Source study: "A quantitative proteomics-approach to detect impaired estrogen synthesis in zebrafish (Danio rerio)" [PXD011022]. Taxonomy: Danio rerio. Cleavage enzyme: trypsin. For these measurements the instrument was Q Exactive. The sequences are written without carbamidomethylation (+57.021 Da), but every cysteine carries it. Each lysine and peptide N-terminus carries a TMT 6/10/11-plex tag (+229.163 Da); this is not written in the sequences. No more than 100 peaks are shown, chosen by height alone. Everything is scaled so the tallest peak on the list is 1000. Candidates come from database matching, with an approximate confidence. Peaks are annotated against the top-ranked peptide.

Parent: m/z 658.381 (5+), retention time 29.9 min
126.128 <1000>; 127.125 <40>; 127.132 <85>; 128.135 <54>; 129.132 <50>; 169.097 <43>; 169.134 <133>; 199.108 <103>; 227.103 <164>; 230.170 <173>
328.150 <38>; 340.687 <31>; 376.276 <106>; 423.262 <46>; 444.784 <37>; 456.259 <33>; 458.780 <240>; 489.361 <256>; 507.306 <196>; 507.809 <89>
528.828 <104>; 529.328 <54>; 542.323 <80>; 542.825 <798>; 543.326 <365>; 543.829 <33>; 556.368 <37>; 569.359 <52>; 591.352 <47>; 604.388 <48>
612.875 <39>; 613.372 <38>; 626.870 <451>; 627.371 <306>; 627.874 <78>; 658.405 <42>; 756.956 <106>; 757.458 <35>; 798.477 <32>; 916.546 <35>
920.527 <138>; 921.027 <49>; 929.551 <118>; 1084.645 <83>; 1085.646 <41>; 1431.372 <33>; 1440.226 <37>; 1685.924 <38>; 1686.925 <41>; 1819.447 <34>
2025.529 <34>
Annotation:
tag reporter: 126.13
tag reporter: 127.13
tag reporter: 127.13
tag reporter: 128.14
tag reporter: 129.13
internal-AP: 169.10
internal-TP: 199.11
internal-PE: 227.10
tag ion: 230.17
internal-PET: 328.15
y1: 376.28
b3^2+: 423.26
b4^2+: 458.78
y2: 489.36
b5^2+: 507.31
b5^2+ isotope: 507.81
b6^2+: 542.83
b6^2+ isotope: 543.33
b6^2+ 2nd isotope: 543.83
internal-TPK: 556.37
b7^2+: 591.35
y3: 604.39
b8^2+: 626.87
b8^2+ isotope: 627.37
b8^2+ 2nd isotope: 627.87
y9^2+: 756.96
y9^2+ isotope: 757.46
y10-H2O^2+: 798.48
b4: 916.55
y12^2+: 920.53
y12^2+ isotope: 921.03
y6: 929.55
b6: 1084.65
b6 isotope: 1085.65
Leading candidate: KEEAPAPAPVPETPKEPEVDLK 99%
Calculated mass: 3286.8836 Da; Protein: Cardiac myosin light chain-1 (cmlc1, A0A8N7UZM3); Observed mass: 3286.869 Da; Order taken from the database: K1-E3, P9-V10, P11-T13, P14-E16, P17-V19